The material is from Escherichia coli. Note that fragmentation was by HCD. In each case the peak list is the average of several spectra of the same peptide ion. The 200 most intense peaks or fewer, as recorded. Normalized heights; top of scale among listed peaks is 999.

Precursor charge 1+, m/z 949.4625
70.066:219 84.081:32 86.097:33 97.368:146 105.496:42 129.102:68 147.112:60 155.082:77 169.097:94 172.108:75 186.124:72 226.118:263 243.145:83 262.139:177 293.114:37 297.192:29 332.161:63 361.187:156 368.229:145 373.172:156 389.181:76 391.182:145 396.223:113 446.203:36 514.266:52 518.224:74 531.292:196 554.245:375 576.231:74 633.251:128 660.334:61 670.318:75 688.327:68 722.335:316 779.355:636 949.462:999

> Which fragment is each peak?
147.112 (y1); 262.139 (y2); 391.182 (y3); 554.245 (y4); 722.335 (y6); 779.355 (y7); 396.223 (b5); 688.327 (b7); 129.102 (y1-H2O); 373.172 (y3-H2O); 670.318 (b7-H2O); 368.229 (a5); 660.334 (a7); 949.462 (prec); 155.082 (internal-GP); 169.097 (internal-PA); 226.118 (internal-GPA); 293.114 (internal-YE); 332.161 (internal-PAY); 389.181 (internal-GPAY); 576.231 (internal-PAYED); 70.066 (P immonium); 84.081 (K-NH3 immonium); 86.097 (L/I immonium)

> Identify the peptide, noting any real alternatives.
{"GIGPAYEDK": "near certain, 99%"}

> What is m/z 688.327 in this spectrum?
m/z 688.327 = b7; the first 7 residues (GIGPAYE), charge 1+.

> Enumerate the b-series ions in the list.
b5 and b7.

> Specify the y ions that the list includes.
y1, y2, y3, y4, y6 and y7.

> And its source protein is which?
Adenylosuccinate synthetase (purA, P0A7D4), residues 133 to 141.